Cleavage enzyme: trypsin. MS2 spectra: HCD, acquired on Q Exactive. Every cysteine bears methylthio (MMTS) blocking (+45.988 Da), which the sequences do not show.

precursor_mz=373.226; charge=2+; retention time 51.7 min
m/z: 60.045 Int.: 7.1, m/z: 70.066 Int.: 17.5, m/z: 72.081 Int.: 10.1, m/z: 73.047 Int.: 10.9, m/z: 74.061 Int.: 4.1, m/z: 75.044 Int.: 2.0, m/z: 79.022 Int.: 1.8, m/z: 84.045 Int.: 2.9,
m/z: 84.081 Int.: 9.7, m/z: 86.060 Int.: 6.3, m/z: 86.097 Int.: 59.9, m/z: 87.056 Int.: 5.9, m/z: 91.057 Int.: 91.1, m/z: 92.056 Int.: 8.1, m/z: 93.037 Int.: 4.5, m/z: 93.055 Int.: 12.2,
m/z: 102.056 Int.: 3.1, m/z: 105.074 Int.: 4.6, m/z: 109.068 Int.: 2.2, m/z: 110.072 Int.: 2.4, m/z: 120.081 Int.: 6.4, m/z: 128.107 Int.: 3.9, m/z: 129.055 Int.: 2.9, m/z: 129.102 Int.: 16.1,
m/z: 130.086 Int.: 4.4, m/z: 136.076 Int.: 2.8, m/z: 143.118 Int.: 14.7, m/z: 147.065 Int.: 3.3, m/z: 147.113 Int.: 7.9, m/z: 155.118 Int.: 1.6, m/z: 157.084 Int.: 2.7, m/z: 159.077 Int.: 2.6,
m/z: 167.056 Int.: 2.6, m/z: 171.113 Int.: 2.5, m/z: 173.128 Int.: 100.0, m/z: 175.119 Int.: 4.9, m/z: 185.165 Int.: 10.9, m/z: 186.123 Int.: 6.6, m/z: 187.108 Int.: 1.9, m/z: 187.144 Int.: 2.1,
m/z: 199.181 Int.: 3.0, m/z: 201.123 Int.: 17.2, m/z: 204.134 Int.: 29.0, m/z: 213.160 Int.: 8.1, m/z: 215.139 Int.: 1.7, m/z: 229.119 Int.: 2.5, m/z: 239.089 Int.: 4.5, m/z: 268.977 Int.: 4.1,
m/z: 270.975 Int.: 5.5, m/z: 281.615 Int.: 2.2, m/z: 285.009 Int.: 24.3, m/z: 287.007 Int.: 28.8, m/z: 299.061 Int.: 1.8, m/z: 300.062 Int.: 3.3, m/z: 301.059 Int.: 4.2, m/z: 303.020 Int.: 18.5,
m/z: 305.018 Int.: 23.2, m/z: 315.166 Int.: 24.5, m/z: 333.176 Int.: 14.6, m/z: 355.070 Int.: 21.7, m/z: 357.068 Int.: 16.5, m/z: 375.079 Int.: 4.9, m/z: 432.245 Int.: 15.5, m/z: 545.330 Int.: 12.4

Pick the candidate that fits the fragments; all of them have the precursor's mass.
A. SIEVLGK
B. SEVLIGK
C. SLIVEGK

The answer is C, SLIVEGK.

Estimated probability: 0.98
Peak identities: 60.045 -> a(1) | 72.081 -> immonium V | 84.045 -> immonium E-H2O | 84.081 -> immonium K-NH3 | 86.097 -> immonium L/I | 102.056 -> immonium E | 129.102 -> y(1)-H2O | 130.086 -> y(1)-NH3 | 147.113 -> y(1) | 173.128 -> a(2) | 185.165 -> int(IV-CO) | 186.123 -> y(2)-H2O | 187.108 -> y(2)-NH3 | 201.123 -> b(2) | 204.134 -> y(2) | 213.160 -> int(IV) | 229.119 -> int(VE) | 315.166 -> y(3)-H2O | 333.176 -> y(3) | 432.245 -> y(4) | 545.330 -> y(5)